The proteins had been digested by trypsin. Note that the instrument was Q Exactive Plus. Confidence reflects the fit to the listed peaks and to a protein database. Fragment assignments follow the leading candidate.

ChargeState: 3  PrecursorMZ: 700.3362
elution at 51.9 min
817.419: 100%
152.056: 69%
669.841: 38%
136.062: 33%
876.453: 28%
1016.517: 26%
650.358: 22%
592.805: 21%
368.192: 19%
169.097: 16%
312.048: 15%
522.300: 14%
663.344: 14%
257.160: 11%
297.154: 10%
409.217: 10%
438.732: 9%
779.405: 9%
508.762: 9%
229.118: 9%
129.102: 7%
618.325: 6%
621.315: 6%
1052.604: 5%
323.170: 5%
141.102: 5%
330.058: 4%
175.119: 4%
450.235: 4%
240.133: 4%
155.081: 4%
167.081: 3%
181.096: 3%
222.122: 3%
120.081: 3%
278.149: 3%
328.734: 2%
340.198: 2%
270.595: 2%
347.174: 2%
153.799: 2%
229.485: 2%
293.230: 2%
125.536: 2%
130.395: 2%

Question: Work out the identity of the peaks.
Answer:
175.119 y1 +R
409.217 y3 +SF
522.300 y4 +L
650.358 y5 +Q
779.405 y6 +E
876.453 y7 +P
438.732 y7^2
169.097 b2 +AP
240.133 b3 +A
368.192 b4 +Q
663.344 b7 +PPT
817.419 b9 +PG
1016.517 y9-H3PO4
508.762 y9-H3PO4^2
592.805 y11-H3PO4^2
621.315 y12-H3PO4^2
669.841 y13-H3PO4^2
222.122 b3-H2O
141.102 a2
340.198 a4
155.081 internal-PG
297.154 internal-PAQ
323.170 internal-QPP
450.235 internal-PPTPG
120.081 immonium F

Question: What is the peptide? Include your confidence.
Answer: APAQPPTPGPAAS[Phospho]PEQLSFR (confident, 99%)